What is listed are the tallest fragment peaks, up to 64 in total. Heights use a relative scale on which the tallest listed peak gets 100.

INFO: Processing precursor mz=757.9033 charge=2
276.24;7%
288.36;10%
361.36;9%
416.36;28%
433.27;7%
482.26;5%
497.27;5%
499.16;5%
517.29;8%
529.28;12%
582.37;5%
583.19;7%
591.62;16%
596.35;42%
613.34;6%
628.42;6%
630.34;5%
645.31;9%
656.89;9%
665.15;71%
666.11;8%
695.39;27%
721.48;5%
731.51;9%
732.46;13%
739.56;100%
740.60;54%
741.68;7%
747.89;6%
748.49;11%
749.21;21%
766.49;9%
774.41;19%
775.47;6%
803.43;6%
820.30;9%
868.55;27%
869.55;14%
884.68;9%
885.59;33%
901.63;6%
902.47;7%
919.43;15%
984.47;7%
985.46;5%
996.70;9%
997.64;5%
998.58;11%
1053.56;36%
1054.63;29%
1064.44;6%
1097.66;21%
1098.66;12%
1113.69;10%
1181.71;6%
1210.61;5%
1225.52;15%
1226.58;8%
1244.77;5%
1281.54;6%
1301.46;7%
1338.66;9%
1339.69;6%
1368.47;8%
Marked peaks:
288.36  y2
497.27  b5-H2O
628.42  b6
749.21  p-H2O^2
774.41  y6
775.47  y6 M+1
1113.69  b10
1210.61  b11-NH3
Leading candidate: VIGNMILDEQNLR - good
PTMs: none
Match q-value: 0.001
From protein: Mitotic check point protein BFA1 (BFA1, P47113)
Organism: Saccharomyces cerevisiae
Order not shown by the fragments: V1-I6, D8-Q10, L12-R13

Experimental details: Source organism: Saccharomyces cerevisiae. Sample conditions: run type: fraction series; material: mother cells; time: one synchronized cell cycle from virgin G1 cells; fraction: 11. Digest: trypsin. Run on LTQ Orbitrap. Fragment tolerance: 0.5 m/z.